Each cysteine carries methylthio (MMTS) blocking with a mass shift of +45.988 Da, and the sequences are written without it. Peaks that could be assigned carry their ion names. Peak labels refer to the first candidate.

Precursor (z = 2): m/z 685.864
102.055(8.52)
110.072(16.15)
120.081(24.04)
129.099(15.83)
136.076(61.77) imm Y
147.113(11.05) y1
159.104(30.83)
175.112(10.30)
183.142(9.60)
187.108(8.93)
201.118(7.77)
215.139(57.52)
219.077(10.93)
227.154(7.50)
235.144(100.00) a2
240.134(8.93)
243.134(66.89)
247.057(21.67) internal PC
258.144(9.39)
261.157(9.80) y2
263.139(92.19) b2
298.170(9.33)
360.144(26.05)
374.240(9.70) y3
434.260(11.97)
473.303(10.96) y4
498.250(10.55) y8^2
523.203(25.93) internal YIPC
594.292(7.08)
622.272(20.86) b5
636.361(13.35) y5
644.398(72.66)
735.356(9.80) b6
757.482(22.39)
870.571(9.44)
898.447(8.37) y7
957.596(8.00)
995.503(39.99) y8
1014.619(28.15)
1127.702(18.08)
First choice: VYIPCIYVLNK
How sure: 0.99
Other possibilities: none
Chemical formula: C65H103N13O15S2; Explained intensity: 47%; Protein match: Developmentally-regulated GTP-binding protein 1 (DRG1, F1NX13); Neutral mass: 1369.713 Da
Probable second peptide in the scan: LELGSLLPLSLSK/2 at m/z 685.42, with b2 243.134, y4 434.260, y6 644.398, y7 757.482, y9 957.596, y10 1014.619, y11 1127.702

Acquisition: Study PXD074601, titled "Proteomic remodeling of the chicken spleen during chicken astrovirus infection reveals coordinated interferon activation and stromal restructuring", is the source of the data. The sample derives from Gallus gallus. Cleavage enzyme: trypsin. Spectra were acquired on Q Exactive.